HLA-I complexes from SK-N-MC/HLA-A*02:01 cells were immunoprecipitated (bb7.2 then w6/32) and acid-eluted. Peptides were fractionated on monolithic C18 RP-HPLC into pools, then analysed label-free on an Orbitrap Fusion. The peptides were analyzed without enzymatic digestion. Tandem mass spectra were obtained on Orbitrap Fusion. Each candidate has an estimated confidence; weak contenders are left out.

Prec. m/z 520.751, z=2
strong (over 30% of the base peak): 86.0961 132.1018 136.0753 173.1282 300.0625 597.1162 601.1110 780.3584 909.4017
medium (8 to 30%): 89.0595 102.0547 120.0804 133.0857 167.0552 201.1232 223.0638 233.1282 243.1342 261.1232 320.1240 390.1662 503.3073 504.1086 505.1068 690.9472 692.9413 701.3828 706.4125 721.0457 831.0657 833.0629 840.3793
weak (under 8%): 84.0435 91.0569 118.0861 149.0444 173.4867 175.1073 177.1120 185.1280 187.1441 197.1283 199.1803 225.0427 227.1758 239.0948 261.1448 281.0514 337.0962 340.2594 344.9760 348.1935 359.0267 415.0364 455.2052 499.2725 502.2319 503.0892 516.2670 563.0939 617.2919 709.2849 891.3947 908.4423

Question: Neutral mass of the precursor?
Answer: That works out to 1039.487 Da: (m/z − 1.00728) × 2.

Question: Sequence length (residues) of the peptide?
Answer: The peptide has 9 residues.

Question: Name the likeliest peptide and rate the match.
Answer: SLFGDPYEL [98%]

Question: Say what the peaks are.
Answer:
| m/z | ion |
|---|---|
| 84.0435 | E-H2O immonium |
| 86.0961 | L/I immonium |
| 102.0547 | E immonium |
| 120.0804 | F immonium |
| 132.1018 | y1 |
| 136.0753 | Y immonium |
| 173.1282 | a2 |
| 201.1232 | b2 |
| 243.1342 | y2-H2O |
| 261.1448 | y2 |
| 320.1240 | int(FGD) |
| 348.1935 | b3 |
| 390.1662 | int(PYE) |
| 502.2319 | b5-H2O |
| 617.2919 | b6 |
| 780.3584 | b7 |
| 840.3793 | y7 |
| 891.3947 | b8-H2O |
| 909.4017 | b8 |

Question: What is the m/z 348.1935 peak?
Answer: m/z 348.1935 is b3: the first 3 residues (SLF), charge 1+.

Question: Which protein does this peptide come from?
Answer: PHD and RING finger domain-containing protein 1 (PHRF1, Q9P1Y6), residues 432 to 440.

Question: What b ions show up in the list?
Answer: b2, b3, b6, b7 and b8.

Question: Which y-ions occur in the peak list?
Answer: y1, y2 and y7.